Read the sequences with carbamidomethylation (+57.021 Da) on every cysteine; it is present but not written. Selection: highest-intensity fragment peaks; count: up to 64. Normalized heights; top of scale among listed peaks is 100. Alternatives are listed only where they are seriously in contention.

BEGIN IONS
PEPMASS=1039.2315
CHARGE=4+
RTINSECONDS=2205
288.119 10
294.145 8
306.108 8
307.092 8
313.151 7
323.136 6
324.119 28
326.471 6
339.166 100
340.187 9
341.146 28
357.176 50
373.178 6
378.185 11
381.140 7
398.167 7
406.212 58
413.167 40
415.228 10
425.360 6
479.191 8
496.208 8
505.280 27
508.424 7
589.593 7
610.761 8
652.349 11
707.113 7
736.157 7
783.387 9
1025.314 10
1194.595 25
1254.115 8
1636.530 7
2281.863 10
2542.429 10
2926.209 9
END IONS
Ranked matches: {"EINPEGETFNPELHQAMSIQESPDHEPNTVMFVMQK": 0.60, "none of these": 0.40}
Precursor neutral mass: 4152.897 Da
Matched peaks: {"y3": 406.212, "y4": 505.280, "y5": 652.349, "y6": 783.387, "y10": 1194.595, "b3": 357.176, "b3-H2O": 339.166, "internal GET": 288.119, "internal PNT": 313.151, "internal NPE-H2O": 323.136, "internal PEL": 340.187, "internal NPE": 341.146, "internal VMF": 378.185, "internal NPEG": 398.167, "internal PEGE": 413.167, "internal PDHE": 479.191}

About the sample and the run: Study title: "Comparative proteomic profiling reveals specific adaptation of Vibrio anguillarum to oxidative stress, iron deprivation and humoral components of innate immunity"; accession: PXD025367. Organism: Vibrio anguillarum. Protease for the digest: trypsin. MS instrument: Q Exactive | fragmentation: HCD.